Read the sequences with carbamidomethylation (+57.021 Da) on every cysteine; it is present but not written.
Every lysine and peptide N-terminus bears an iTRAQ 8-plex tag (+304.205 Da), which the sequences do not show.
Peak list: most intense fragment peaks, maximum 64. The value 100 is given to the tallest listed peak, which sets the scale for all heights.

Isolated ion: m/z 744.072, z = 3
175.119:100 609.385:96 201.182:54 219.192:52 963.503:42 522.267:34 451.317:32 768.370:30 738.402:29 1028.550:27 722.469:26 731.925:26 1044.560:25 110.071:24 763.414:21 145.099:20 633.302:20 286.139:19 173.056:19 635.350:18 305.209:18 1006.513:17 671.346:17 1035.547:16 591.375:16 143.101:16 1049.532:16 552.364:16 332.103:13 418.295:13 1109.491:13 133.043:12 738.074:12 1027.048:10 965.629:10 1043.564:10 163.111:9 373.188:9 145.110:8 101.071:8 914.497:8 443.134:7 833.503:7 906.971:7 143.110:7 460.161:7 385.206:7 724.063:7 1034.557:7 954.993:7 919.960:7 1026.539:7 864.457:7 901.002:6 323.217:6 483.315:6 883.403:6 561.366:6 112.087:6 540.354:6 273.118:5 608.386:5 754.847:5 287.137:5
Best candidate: LKDRPEDMSFIDR
Match confidence: 99%
Modifications: only the fixed ones; Molecular formula: C83[13C]14H160N26[15N]2O29S; Bonds covered: 7 of 12; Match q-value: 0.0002; Protein: Vacuole membrane protein 1 (C7M84_000637, A0A3R7SXZ8); Position in protein: 211-223; Species: Penaeus vannamei; Residues whose order the peaks leave open: K2-D3, P5-E6, M8-F10, I11-D12
What each peak is:
175.12	y1
768.37	y6
883.40	y7
1109.49	y9
633.30	y10^2
906.97	y12^2
418.30	b1
965.63	b3
483.32	b3^2
561.37	b4^2
731.93	b7^2
914.50	b10^2
1028.55	b12^2
273.12	y2-NH3
552.36	b4-H2O^2
738.07	parent-H2O^3
738.40	parent-NH3^3
112.09	Imm-R-NH3

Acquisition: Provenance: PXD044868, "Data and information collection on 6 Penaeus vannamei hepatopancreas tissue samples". The biological material was derived from Penaeus vannamei. The sample: material: hepatopancreas; treatment: white spot syndrome virus infection; time: 12 h post infection. Enzyme used for proteolysis: trypsin. Note that the instrument was Q Exactive HF.